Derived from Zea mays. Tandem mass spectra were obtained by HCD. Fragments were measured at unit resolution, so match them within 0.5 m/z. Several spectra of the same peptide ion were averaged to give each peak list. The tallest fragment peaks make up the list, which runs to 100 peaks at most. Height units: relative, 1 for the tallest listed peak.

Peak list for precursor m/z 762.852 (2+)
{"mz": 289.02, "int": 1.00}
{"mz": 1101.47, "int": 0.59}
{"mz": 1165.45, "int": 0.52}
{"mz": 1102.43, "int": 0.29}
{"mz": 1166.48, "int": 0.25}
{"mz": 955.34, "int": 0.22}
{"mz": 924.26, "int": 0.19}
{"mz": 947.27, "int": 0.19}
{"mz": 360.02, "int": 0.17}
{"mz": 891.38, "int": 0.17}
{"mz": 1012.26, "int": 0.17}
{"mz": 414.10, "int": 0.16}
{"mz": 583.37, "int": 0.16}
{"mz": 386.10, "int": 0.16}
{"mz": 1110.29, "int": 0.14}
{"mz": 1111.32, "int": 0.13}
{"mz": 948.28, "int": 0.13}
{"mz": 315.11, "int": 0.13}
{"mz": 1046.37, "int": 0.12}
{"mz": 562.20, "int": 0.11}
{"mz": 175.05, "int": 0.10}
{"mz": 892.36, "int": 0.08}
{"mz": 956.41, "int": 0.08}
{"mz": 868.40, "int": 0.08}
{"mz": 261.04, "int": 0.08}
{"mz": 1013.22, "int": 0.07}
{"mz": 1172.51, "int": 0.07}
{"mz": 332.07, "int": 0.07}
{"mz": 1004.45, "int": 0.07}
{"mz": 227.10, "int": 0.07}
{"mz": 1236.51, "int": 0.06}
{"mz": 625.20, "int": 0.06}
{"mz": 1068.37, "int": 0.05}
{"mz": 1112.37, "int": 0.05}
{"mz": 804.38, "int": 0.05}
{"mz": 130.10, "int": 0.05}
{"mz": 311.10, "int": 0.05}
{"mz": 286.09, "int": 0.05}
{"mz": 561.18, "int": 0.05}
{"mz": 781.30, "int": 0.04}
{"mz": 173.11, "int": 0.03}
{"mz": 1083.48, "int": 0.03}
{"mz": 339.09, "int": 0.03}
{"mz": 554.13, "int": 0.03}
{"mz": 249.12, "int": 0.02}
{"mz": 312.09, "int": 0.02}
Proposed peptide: C[+57.0215]GAAPISSM[+15.9949]MTVQR - tentative, 50%; else C[+57.0215]GAAPISSMM[+15.9949]TVQR - tentative, 50%
Localization is not certain.
Peak annotations, taking the likeliest candidate:
175.05 → y1
261.04 → a3
286.09 → y2-NH3
289.02 → b3
332.07 → a4
360.02 → b4
583.37 → y10++
781.30 → y6
868.40 → y7
891.38 → b9
892.36 → b9 M+1
955.34 → y8
956.41 → y8 M+1
1004.45 → b10-H2O
1068.37 → y9
1165.45 → y10
1166.48 → y10 M+1
1236.51 → y11